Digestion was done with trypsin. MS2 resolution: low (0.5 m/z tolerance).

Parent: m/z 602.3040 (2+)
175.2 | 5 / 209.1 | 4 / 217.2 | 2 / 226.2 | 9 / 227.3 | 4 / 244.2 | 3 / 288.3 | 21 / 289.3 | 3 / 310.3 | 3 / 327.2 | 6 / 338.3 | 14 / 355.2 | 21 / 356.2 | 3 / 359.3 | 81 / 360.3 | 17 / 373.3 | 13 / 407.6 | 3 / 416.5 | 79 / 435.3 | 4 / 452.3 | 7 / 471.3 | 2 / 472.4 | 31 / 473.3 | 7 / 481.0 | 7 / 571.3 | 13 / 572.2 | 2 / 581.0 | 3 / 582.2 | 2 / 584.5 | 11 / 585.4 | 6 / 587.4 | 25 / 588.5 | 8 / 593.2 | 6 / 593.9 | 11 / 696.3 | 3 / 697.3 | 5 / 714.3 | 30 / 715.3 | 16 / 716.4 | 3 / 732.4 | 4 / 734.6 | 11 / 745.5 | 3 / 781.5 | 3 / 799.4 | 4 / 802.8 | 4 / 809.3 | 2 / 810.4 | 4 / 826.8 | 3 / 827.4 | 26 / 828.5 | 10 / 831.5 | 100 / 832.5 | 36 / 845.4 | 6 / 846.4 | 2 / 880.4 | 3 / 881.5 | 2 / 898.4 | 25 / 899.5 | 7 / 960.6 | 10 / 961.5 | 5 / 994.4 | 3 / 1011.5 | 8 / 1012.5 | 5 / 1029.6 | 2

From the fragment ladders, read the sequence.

Precursor neutral mass is 1202.593 Da (m/z 602.3040, charge state 2+).

y ladder, read from the C-terminal end, beginning with water plus a proton (19.018):
y1 175.2: +156.2 = R
y2 288.3: +113.1 = L/I
y3 359.3: +71.0 = A
y4 472.4: +113.1 = L/I
y5 587.4: +115.0 = D
y6 734.6: +147.2 = F
y7 831.5: +96.9 = P
y8 960.6: +129.1 = E
Taking the last y ion from MH+ leaves 243.0 = tentatively D + K/Q, or E + N, or G + W, or R + S, order unknown

For the b series, read from the N-terminus and start from a proton (1.007):
b2 244.2: +243.2 = tentatively D + K/Q, or E + N, or G + W, or R + S, order unknown
b3 373.3: +129.1 = E
b? 732.4: +359.1 = a gap, left open
b? 845.4: +113.0 = L/I
b? 1029.6: +184.2 = tentatively A + L/I, or P + S, order unknown
From the final b ion to the full peptide (MH+, water subtracted): 156.0 = R

Result: [243.2 Da]EPFDLALR, incomplete where a mass is shown. I and L are not distinguished.

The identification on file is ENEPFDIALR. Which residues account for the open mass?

- EN: calculated 243.086, observed 243.2
The peptide's calculated mass is 1202.593 Da.

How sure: 99%
Peak labels: y1 at 175.2 | b2-H2O at 226.2 | b2 at 244.2 | y2 at 288.3 | b3-H2O at 355.2 | y3 at 359.3 | y3+i at 360.3 | b3 at 373.3 | y7(2+) at 416.5 | b4-H2O at 452.3 | y4 at 472.4 | y4+i at 473.3 | y8(2+) at 481.0 | y5 at 587.4 | y5+i at 588.5 | b6-H2O at 714.3 | b6 at 732.4 | y6 at 734.6 | b7-H2O at 827.4 | b7-H2O+i at 828.5 | y7 at 831.5 | y7+i at 832.5 | b7 at 845.4 | b7+i at 846.4 | b8-H2O at 898.4 | y8 at 960.6 | y8+i at 961.5 | b9-H2O at 1011.5 | b9 at 1029.6